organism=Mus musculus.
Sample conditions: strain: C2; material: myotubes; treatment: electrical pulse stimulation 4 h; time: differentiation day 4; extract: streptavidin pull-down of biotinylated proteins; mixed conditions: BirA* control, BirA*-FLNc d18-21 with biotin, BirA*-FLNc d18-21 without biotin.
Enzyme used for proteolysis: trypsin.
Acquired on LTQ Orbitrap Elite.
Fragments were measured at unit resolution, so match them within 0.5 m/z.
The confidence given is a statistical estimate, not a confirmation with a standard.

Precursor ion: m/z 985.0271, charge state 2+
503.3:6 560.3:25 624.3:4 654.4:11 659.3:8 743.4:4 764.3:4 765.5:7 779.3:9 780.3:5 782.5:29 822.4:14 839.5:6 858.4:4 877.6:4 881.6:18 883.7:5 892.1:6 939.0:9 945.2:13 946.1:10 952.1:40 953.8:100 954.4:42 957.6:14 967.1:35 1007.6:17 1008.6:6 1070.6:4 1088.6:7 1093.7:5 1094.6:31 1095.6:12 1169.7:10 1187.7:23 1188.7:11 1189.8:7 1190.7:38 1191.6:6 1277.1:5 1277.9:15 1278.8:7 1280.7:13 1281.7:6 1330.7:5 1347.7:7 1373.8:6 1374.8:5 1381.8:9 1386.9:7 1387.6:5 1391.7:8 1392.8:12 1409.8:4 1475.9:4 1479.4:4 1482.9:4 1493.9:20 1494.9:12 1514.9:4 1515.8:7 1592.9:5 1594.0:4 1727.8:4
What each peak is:
560.3 → b5-NH3+
654.4 → y6+
765.5 → y7-NH3+
779.3 → b7+
780.3 → b7+ isotope
782.5 → y7+
858.4 → b8-H2O+
881.6 → y8+
957.6 → b9-H2O+
1070.6 → b10-H2O+
1088.6 → b10+
1093.7 → y10+
1169.7 → b11-H2O+
1187.7 → b11+
1188.7 → b11+ isotope
1190.7 → y11+
1191.6 → y11+ isotope
1277.9 → y12+
1278.8 → y12+ isotope
1386.9 → b13+
1392.8 → y13+
1475.9 → y14-H2O+
1493.9 → y14+
1494.9 → y14+ isotope
1514.9 → b14+
1592.9 → y15+
1594.0 → y15+ isotope
Leading candidate: FTQVTDSPVLVQAQVNSK[Label:13C(6)15N(2)], 0.99
Theoretical neutral mass: 1968.0408 Da; Explained intensity: 40%; Backbone bonds with an ion: 11 of 17; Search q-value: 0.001; From protein: Nebulin (Neb, A0A571BF58); Protein positions: 497-514; Order taken from the database: F1-Q3, V9-L10, V15-K18